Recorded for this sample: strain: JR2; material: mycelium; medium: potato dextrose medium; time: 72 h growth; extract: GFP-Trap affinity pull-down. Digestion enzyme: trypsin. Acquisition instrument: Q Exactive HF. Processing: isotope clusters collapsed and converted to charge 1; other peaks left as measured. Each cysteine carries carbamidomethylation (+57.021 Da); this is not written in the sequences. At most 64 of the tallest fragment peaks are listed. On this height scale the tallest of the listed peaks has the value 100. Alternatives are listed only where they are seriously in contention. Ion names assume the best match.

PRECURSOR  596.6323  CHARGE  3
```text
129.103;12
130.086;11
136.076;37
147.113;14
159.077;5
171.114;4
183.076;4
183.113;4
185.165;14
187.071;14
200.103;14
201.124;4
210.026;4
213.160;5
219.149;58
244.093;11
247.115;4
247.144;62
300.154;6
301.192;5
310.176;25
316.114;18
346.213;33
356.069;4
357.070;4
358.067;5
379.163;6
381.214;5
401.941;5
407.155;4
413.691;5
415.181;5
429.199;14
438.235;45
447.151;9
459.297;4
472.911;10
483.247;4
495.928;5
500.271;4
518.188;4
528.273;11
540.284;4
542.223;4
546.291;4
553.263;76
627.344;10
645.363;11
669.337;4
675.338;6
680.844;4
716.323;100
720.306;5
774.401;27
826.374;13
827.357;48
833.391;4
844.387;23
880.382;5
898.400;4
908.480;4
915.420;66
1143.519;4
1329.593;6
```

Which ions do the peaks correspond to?
| m/z | ion |
|---|---|
| 147.113 | y1 +K |
| 310.176 | y2 +Y |
| 381.214 | y3 +A |
| 438.235 | y4 +G |
| 553.263 | y5 +N[+0.9840] |
| 716.323 | y6 +Y |
| 844.387 | y7 +Q |
| 915.420 | y8 +A |
| 1329.593 | y12 |
| 247.144 | b2 +VF |
| 346.213 | b3 +V |
| 459.297 | b4 +L |
| 645.363 | b6 +GE |
| 774.401 | b7 +E |
| 129.103 | y1-H2O |
| 130.086 | y1-NH3 |
| 827.357 | y7-NH3 |
| 898.400 | y8-NH3 |
| 627.344 | b6-H2O |
| 219.149 | a2 |
| 159.077 | int GE-CO |
| 171.114 | int LG |
| 185.165 | int VL-CO |
| 187.071 | int GE |
| 200.103 | int AQ |
| 213.160 | int VL |
| 244.093 | int N[+0.9840]GA |
| 300.154 | int LGE |
| 316.114 | int GEE |
| 407.155 | int QYN[+0.9840] |
| 415.181 | int GEEV |
| 429.199 | int LGEE |
| 136.076 | immonium Y |

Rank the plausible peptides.
VFVLGEEVAQYN[+0.9840]GAYK
Chance of being right: 99%

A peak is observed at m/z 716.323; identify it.
Peak m/z 716.323 -> y6: the last 6 residues (YNGAYK), charge 1+.